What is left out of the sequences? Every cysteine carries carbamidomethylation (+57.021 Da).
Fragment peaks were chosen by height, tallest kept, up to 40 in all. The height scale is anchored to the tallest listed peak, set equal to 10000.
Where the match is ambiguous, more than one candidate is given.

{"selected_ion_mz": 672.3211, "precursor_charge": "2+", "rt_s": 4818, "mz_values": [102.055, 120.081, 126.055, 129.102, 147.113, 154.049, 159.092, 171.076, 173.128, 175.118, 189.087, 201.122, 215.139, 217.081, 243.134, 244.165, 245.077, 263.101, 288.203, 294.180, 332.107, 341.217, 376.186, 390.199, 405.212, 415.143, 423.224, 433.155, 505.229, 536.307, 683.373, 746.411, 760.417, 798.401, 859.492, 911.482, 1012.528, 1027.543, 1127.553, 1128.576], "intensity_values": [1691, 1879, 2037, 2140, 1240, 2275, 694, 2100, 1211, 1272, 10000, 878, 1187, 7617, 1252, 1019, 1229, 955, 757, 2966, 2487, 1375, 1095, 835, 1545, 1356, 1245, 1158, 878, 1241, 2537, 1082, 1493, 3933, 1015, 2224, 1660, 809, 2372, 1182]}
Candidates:
1) SEDTIDFLEFK (confident)
Modified residues: none; Calculated mass: 1342.6293 Da; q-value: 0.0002; Protein: HEAT repeat-containing protein 6 (HEATR6, Q6AI08); Position in protein: 1053-1063; Species: Homo sapiens
Peak identities: 189.087 (a2) | 217.081 (b2) | 798.401 (y6) | 294.180 (y2) | 683.373 (y5) | 332.107 (b3) | 1127.553 (y9) | 911.482 (y7) | 129.102 (y1-H2O) | 120.081 (imm(F)) | 102.055 (imm(E)) | 1012.528 (y8) | 405.212 (y3-H2O) | 415.143 (b4-H2O) | 243.134 (int LE) | 423.224 (y3) | 536.307 (y4) | 147.113 (y1) | 245.077 (int ED) | 215.139 (int TI) | 433.155 (b4) | 376.186 (int IDF) | 263.101 (int DF) | 505.229 (int DFLE) | 390.199 (int FLE)

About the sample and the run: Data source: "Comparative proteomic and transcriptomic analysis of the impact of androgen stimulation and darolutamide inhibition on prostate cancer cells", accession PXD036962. The sample analysed here came from Homo sapiens. Sample details: strain: VCaP; material: prostate cancer cell line. Enzymatic digestion was performed using trypsin. MS2 spectra: HCD, acquired on Q Exactive Plus.